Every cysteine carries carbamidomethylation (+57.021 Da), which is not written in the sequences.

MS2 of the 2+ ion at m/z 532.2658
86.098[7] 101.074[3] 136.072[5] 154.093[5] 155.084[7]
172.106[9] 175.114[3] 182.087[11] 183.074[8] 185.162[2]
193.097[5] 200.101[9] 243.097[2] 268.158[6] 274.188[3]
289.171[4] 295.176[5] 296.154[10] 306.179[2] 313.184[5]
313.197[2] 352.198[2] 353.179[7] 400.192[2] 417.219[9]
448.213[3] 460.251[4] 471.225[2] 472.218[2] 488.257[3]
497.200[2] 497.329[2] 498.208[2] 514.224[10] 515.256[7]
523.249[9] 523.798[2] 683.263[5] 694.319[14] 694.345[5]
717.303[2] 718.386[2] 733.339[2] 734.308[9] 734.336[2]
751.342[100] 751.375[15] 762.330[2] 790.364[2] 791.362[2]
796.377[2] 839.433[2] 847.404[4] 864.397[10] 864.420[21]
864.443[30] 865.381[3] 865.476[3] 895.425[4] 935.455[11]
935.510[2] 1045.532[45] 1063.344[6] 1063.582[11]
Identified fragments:
mz,ion
175.114,y1 +R
417.219,y3 +QN
694.319,y5 +YN
751.342,y6 +G
864.420,y7 +I
935.455,y8 +A
200.101,b2 +QA
313.184,b3 +I
400.192,y3-NH3
734.308,y6-NH3
847.404,y7-NH3
182.087,b2-H2O
183.074,b2-NH3
295.176,b3-H2O
296.154,b3-NH3
352.198,b4-H2O
353.179,b4-NH3
515.256,b5-H2O
172.106,a2
448.213,int. IGYN
136.072,Imm-Y
Plausible peptides: {"QAIGYNQNR": "99%"}
Formula: C44H70N16O15 | Share of listed intensity explained: 51% | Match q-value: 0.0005

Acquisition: Sample conditions: organism: Helicobacter pylori. enzyme=trypsin.